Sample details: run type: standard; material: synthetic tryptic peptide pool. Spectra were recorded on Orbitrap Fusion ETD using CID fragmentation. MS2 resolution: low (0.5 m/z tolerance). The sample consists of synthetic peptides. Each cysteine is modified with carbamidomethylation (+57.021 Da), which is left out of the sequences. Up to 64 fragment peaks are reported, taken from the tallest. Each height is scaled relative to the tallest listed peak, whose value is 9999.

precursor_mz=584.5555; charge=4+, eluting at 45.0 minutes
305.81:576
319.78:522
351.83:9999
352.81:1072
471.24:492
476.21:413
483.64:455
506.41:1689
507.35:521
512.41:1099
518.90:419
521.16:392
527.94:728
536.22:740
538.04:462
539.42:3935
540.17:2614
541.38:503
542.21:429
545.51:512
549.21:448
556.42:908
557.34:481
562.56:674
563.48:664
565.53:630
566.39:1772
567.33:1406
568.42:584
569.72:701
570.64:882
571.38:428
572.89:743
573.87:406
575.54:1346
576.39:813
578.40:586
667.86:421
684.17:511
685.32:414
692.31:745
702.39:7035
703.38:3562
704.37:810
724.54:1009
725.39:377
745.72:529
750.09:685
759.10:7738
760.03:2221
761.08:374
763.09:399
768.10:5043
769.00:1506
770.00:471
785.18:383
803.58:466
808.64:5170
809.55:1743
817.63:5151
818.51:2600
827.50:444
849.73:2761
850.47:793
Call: VSHNTVSLMDHLLSVPETVEK (0.99)
Mods: none
Molecular formula: C101H167N27O34S
Calculated mass: 2334.1889 Da
Precursor error: +1.7 ppm
Cleavages seen: 6 of 20
Peak assignments:
305.81:576 (?)
319.78:522 (?)
351.83:9999 (y6++)
352.81:1072 (?)
471.24:492 (?)
476.21:413 (y4+)
483.64:455 (?)
506.41:1689 (?)
507.35:521 (?)
512.41:1099 (b14+++)
518.90:419 (?)
521.16:392 (?)
527.94:728 (?)
536.22:740 (?)
538.04:462 (?)
539.42:3935 (b5+)
540.17:2614 (?)
541.38:503 (?)
542.21:429 (?)
545.51:512 (?)
549.21:448 (?)
556.42:908 (?)
557.34:481 (?)
562.56:674 (?)
563.48:664 (?)
565.53:630 (?)
566.39:1772 (?)
567.33:1406 (?)
568.42:584 (?)
569.72:701 (?)
570.64:882 (?)
571.38:428 (?)
572.89:743 (?)
573.87:406 (?)
575.54:1346 (?)
576.39:813 (?)
578.40:586 (?)
667.86:421 (?)
684.17:511 (?)
685.32:414 (?)
692.31:745 (?)
702.39:7035 (y6+)
703.38:3562 (y6+ M+1)
704.37:810 (?)
724.54:1009 (b13++)
725.39:377 (?)
745.72:529 (?)
750.09:685 (?)
759.10:7738 (b14-H2O++)
760.03:2221 (?)
761.08:374 (?)
763.09:399 (?)
768.10:5043 (b14++)
769.00:1506 (?)
770.00:471 (?)
785.18:383 (?)
803.58:466 (?)
808.64:5170 (b15-H2O++)
809.55:1743 (?)
817.63:5151 (b15++)
818.51:2600 (?)
827.50:444 (?)
849.73:2761 (y15++)
850.47:793 (?)